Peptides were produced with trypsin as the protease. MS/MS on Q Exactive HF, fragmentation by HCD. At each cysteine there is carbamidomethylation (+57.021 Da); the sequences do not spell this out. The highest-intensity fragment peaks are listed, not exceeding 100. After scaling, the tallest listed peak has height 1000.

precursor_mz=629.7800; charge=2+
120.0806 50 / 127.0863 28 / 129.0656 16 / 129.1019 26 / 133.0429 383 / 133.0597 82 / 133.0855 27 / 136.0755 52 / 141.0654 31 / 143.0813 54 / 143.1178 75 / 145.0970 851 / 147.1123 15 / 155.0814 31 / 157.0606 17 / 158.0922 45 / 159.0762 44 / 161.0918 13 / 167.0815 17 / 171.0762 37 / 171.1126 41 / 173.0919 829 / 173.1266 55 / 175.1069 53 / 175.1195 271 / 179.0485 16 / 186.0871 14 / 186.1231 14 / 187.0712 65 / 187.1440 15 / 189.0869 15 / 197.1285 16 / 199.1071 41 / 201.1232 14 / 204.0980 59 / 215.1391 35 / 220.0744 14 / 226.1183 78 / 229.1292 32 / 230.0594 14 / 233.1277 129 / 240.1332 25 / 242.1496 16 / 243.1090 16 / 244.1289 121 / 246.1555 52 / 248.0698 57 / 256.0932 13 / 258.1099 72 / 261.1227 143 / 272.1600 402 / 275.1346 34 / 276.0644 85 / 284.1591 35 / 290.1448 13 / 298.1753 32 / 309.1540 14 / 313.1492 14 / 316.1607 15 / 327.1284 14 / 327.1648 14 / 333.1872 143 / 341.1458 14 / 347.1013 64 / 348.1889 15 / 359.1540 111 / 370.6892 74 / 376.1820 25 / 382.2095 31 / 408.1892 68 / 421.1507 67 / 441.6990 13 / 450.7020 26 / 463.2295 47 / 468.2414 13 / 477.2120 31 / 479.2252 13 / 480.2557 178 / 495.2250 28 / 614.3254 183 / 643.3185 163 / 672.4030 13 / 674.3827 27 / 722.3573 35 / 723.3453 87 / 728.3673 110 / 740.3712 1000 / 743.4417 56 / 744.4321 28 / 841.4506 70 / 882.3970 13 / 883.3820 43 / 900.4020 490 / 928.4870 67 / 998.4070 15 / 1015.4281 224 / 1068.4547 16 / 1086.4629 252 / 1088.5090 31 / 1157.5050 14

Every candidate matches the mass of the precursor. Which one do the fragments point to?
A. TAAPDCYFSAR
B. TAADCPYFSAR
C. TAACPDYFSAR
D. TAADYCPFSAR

It's B: TAADCPYFSAR. b and y ions that find a matching peak: 10 for A, 15 for B, 10 for C and 12 for D.

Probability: 99%
Marked peaks: 120.0806 = F immonium | 133.0429 = C(cam) immonium | 136.0755 = Y immonium | 141.0654 = int(SA-H2O) | 143.0813 = int(AA) | 145.0970 = a2 | 155.0814 = b2-H2O | 158.0922 = y1-NH3 | 159.0762 = int(SA) | 173.0919 = b2 | 175.1195 = y1 | 187.0712 = int(AD) | 226.1183 = b3-H2O | 229.1292 = y2-NH3 | 233.1277 = int(PY-CO) | 244.1289 = b3 | 246.1555 = y2 | 248.0698 = int(DC-CO) | 258.1099 = int(AAD) | 261.1227 = int(PY) | 276.0644 = int(DC) | 316.1607 = y3-NH3 | 333.1872 = y3 | 341.1458 = b4-H2O | 347.1013 = int(ADC) | 359.1540 = b4 | 370.6892 = y6²⁺ | 408.1892 = int(PYF) | 421.1507 = int(CPY) | 441.6990 = y7-H2O²⁺ | 450.7020 = y7²⁺ | 463.2295 = y4-NH3 | 480.2557 = y4 | 495.2250 = int(PYFS) | 643.3185 = y5 | 722.3573 = y6-H2O | 723.3453 = y6-NH3 | 740.3712 = y6 | 882.3970 = y7-H2O | 883.3820 = y7-NH3 | 900.4020 = y7 | 998.4070 = y8-NH3 | 1015.4281 = y8 | 1068.4547 = y9-H2O | 1086.4629 = y9 | 1157.5050 = y10